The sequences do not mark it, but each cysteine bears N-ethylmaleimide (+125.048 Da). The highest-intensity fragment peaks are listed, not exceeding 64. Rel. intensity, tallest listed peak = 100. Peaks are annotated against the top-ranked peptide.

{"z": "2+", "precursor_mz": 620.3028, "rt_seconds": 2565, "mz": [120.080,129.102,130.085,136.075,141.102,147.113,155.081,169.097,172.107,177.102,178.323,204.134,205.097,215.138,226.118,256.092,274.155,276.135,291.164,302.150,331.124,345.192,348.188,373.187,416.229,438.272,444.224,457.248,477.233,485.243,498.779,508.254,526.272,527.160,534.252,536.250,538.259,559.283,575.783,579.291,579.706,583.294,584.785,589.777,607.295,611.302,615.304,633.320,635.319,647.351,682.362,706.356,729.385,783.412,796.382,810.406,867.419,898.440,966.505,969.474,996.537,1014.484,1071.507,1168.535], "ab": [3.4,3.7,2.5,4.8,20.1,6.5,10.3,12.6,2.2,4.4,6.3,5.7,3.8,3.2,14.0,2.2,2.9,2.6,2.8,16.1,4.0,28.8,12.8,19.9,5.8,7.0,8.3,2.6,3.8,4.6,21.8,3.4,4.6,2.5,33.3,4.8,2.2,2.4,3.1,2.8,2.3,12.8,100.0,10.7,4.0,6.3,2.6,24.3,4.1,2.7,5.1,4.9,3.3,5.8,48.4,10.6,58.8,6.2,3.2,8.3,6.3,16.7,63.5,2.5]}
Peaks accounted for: y1 147.11, y2 204.13, y3 291.16, y4 348.19, y5 477.23, y6 534.25, y7 633.32, y8 796.38, y9 867.42, y10 1014.48, y11 1071.51, y12++ 584.79, b2 169.10, b3 226.12, b4 373.19, b5 444.22, b7 706.36, y1-H2O 129.10, y1-NH3 130.09, y7-H2O 615.30, y12-H2O++ 575.78, a2 141.10, a4 345.19, a5 416.23, parent-H2O++ 611.30, internal PG 155.08, internal GF-CO 177.10, internal GF 205.10, internal GFA 276.14, internal PGF 302.15, internal GEGS 331.12, internal PGFAY 536.25, internal PGFAYV 635.32, imm F 120.08, imm Y 136.08
Best match: APGFAYVGEGSGK
Match confidence: 99%
Elemental formula: C56H82N14O18; Explained intensity: 79%; Bonds covered: 12 of 12; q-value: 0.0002; Species: Rhodotorula toruloides; Stretches of unproven order: none

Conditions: Species in the dataset: Yarrowia lipolytica and Rhodotorula toruloides. Conditions of this sample: strain: IFO0880; material: cells; method: label-free data-dependent acquisition, Orbitrap Fusion Lumos. Digestion of the proteins employed trypsin. Ion dissociation was performed by HCD.